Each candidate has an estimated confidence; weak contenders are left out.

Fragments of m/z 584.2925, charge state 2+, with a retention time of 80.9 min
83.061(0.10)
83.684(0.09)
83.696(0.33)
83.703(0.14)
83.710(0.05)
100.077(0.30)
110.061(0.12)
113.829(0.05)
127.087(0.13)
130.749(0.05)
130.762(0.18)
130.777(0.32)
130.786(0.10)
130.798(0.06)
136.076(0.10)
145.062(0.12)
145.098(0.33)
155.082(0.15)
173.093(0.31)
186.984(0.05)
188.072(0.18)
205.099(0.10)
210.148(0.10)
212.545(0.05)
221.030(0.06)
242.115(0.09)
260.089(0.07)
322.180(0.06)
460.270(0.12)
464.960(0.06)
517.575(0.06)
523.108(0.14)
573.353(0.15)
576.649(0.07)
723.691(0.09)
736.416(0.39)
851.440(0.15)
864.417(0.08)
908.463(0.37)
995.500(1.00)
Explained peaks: 205.099 (y1) | 460.270 (y3) | 573.353 (y4) | 736.416 (y5) | 851.440 (y6) | 908.463 (y7) | 995.500 (y8) | 173.093 (b2) | 864.417 (b8) | 155.082 (b2-H2O) | 242.115 (b3-H2O) | 145.098 (a2) | 145.062 (internal-SG) | 260.089 (internal-SGD) | 136.076 (Y immonium)
Rank 1: ATSGDYLRVW, 0.99
Modified residues: none | Molecular formula: C53H78N14O16 | Mass error: -1.3 ppm | Matched intensity: 55% | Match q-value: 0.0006 | Protein match: DDB1- and CUL4-associated factor 7 (DCAF7, P61962) | Neutral mass: 1166.570 Da | Stretches of unproven order: A1-T2

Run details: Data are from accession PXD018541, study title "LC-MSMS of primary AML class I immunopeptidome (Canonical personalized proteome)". Sample from Homo sapiens. Sample conditions: material: leukemic blasts; clinical group: acute myeloid leukemia; extract: MHC class I peptides. Measurement was carried out with no protease digestion. Note that the instrument was Q Exactive HF.